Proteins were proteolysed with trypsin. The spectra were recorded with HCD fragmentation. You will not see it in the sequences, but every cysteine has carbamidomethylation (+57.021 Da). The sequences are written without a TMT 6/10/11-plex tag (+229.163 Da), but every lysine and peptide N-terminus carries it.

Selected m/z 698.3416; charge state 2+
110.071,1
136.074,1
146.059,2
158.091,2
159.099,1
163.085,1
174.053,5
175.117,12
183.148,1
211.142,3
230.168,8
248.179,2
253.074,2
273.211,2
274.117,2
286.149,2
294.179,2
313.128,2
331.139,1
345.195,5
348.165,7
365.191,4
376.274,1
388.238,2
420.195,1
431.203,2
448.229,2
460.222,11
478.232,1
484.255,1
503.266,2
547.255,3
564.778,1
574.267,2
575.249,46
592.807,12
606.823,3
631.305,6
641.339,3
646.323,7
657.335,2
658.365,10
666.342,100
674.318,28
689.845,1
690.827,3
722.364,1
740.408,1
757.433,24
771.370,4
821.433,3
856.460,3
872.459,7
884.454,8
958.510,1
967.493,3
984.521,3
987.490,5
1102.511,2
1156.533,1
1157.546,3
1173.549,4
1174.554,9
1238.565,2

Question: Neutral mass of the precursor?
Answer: Mass (neutral) 1394.669 Da, computed as (m/z − 1.00728) × 2.

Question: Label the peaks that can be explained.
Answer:
666.342 parent-CH4SO(2+)
575.249 b3
674.318 b4
757.433 y6-CH4SO
175.117 y1
460.222 b2
658.365 y5-CH4SO
230.168 tag ion
884.454 b6
872.459 y7-CH4SO
348.165 y2-NH3
646.323 a4
345.195 b1
987.490 y8-CH4SO
771.370 b5
365.191 y2
856.460 a6
821.433 y6
967.493 b7-CH4SO
547.255 a3
158.091 y1-NH3
448.229 y3-CH4SO
722.364 y5

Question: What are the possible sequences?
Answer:
  DDDVPLM[Oxidation]W[Trp->Kynurenin]R: 90%

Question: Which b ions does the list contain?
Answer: b1, b2, b3, b4, b5 and b6.

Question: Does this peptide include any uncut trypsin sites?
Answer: None.